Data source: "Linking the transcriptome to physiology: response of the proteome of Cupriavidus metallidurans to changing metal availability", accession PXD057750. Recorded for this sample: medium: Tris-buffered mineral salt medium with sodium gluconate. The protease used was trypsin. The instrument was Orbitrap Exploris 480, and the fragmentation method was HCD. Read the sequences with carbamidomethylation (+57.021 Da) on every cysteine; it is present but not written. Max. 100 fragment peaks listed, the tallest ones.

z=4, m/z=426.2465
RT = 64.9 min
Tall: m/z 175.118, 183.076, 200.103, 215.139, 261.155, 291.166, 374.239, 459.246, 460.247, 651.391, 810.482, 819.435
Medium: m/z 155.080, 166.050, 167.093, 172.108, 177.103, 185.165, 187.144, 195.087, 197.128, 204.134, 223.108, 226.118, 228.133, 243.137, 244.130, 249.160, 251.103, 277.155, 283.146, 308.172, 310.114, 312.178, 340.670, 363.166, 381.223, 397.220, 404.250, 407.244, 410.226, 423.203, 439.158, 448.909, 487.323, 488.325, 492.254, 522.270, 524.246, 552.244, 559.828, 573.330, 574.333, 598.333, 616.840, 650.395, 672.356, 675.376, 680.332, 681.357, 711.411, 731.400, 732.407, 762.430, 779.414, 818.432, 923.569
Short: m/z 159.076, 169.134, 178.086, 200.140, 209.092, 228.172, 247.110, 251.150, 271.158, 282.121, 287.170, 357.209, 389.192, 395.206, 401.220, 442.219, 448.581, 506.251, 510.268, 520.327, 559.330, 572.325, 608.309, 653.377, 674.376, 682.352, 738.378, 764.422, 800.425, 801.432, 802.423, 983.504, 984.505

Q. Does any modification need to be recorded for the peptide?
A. Yes, it is modified: deamidation on N5.

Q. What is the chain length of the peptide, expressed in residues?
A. Residue count: 16.

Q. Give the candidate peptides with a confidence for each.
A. VKLEN[Deamidated]GHIVLGHISGK (confident)

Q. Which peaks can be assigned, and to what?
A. 204.134: y2, 228.172: b2, 271.158: y5++, 291.166: y3, 404.250: y4, 559.330: y11++, 572.325: b11-H2O++, 598.333: y6, 616.840: y12++, 672.356: y13-H2O++, 681.357: y13++, 711.411: y7, 779.414: b7, 810.482: y8, 923.569: y9

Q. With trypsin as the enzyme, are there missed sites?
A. Cleavage did not occur after K2; the total is 1.

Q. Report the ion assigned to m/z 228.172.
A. m/z 228.172 represents b2, namely the first 2 residues (VK), charge 1+.

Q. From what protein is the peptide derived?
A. Translation initiation factor IF-1 2 (infA2, Q1LI58), residues 24 to 39.

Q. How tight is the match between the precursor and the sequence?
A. Compared with the calculated m/z (426.2466), the error amounts to -0.3 ppm.